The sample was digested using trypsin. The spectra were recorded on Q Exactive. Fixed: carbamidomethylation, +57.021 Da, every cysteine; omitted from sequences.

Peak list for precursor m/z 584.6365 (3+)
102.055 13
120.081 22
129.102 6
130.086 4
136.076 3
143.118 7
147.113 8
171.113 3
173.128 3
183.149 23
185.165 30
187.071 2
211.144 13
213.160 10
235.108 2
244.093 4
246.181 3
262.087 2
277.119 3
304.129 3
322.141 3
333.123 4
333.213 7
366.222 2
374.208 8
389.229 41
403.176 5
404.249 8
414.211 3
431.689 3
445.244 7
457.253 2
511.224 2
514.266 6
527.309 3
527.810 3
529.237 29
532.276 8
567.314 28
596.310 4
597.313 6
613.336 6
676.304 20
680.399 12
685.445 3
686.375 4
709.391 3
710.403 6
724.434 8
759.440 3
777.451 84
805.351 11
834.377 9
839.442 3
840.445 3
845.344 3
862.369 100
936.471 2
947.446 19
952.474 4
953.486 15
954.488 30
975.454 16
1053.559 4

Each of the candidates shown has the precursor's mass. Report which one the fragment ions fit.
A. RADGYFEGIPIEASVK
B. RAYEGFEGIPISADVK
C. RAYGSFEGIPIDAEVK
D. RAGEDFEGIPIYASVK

Which one? D, RAGEDFEGIPIYASVK. Totals of matched b and y ions: 4 for A, 2 for B, 3 for C and 16 for D.

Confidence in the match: 0.99
Fragment assignments: [(102.055, "imm E"), (120.081, "imm F"), (129.102, "y(1)-H2O"), (130.086, "y(1)-NH3"), (136.076, "imm Y"), (143.118, "internal GI-CO"), (147.113, "y(1)"), (171.113, "internal GI"), (183.149, "internal IP-CO"), (187.071, "internal GE"), (211.144, "internal IP"), (235.108, "internal YA"), (246.181, "y(2)"), (277.119, "internal FE"), (304.129, "internal YAS-H2O"), (322.141, "internal YAS"), (333.213, "y(3)"), (374.208, "internal PIY"), (389.229, "y(7)²⁺"), (403.176, "b(7)²⁺"), (404.249, "y(4)"), (414.211, "b(4)"), (431.689, "b(8)²⁺"), (445.244, "internal PIYA"), (511.224, "b(5)-H2O"), (529.237, "b(5)"), (532.276, "internal PIYAS"), (567.314, "y(5)"), (676.304, "b(6)"), (680.399, "y(6)"), (759.440, "y(7)-H2O"), (777.451, "y(7)"), (805.351, "b(7)"), (834.377, "a(8)"), (845.344, "b(8)-NH3"), (862.369, "b(8)"), (975.454, "b(9)")]